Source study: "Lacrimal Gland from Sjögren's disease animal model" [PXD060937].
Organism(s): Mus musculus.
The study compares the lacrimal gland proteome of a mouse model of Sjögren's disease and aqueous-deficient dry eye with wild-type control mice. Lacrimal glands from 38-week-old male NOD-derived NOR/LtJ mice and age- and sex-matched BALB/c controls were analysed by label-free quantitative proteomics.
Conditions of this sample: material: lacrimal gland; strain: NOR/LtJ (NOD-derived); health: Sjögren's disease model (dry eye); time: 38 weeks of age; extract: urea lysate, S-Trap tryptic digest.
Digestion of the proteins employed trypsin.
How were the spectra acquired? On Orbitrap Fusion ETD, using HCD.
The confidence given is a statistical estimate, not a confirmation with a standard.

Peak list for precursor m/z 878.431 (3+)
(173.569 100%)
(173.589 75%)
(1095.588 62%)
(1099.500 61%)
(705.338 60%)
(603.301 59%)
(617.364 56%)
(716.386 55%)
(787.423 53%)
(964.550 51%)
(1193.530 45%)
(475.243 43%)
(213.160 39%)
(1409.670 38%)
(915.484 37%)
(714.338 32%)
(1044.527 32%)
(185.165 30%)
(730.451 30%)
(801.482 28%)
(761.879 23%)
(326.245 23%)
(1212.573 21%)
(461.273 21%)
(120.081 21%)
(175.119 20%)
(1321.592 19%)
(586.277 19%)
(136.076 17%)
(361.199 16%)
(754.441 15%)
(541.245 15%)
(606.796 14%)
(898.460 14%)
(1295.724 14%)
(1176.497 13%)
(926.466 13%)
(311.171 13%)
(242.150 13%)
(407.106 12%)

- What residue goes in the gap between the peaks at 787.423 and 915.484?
  For a gap of 128.061, the match is glutamine (Q), with residue mass 128.059.

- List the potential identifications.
  VLILDEATSALDAQC[Methylthio]EQALQNWR (almost certain)

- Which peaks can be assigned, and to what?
  - 175.119: y1+
- 185.165: a2+
- 213.160: b2+
- 242.150: LQ internal
- 326.245: b3+
- 361.199: y2+
- 407.106: QC[Methylthio]E internal
- 475.243: y3+
- 586.277: y4-NH3+
- 603.301: y4+
- 716.386: y5+
- 754.441: b7+
- 787.423: y6+
- 898.460: y7-NH3+
- 915.484: y7+
- 1044.527: y8+
- 1176.497: y9-NH3+
- 1193.530: y9+
- 1321.592: y10+
Apparently also in the isolation window: LPSFSSSYTELQSIMYALGVGASVK/3 at m/z 879.12, with y5+ 461.273, y7+ 617.364, y8+ 730.451, y9+ 801.482, y10+ 964.550, y11+ 1095.588, b10+ 1099.500